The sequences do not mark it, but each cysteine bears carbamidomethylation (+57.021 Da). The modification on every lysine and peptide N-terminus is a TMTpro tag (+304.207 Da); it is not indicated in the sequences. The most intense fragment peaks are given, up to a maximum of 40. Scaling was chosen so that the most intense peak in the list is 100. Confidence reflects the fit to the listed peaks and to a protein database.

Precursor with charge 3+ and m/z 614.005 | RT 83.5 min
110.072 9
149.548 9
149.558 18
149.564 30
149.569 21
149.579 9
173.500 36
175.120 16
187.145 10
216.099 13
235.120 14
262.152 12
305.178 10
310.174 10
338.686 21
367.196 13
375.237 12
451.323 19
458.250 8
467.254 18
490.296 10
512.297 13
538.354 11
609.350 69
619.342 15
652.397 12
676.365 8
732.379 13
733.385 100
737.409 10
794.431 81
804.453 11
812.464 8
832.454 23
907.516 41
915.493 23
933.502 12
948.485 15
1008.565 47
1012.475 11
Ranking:
1. AGGEGGVTLGQPHLSR (firm)
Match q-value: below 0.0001; Protein match: Eukaryotic translation initiation factor 2 subunit 3, X-linked (Eif2s3x, Q9Z0N1); Position in protein: 2-17; Precursor neutral mass: 1838.993 Da
Peak annotations: imm. H (110.072) | y1 (175.120) | PH internal (235.120) | y2 (262.152) | y5++ (305.178) | y3 (375.237) | b3 (490.296) | y4 (512.297) | y5 (609.350) | b4 (619.342) | b5 (676.365) | b6 (733.385) | y6 (737.409) | y7 (794.431) | a7 (804.453) | b7 (832.454) | y8 (907.516) | b8-H2O (915.493) | b8 (933.502) | y9 (1008.565)

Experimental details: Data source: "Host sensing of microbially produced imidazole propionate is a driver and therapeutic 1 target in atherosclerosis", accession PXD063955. In terms of species, the sample is from Mus musculus. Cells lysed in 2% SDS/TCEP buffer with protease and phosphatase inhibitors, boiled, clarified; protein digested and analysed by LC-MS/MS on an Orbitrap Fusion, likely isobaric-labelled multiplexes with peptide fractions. Proteins were subjected to digestion with trypsin. Run on Orbitrap Fusion, fragmented with HCD.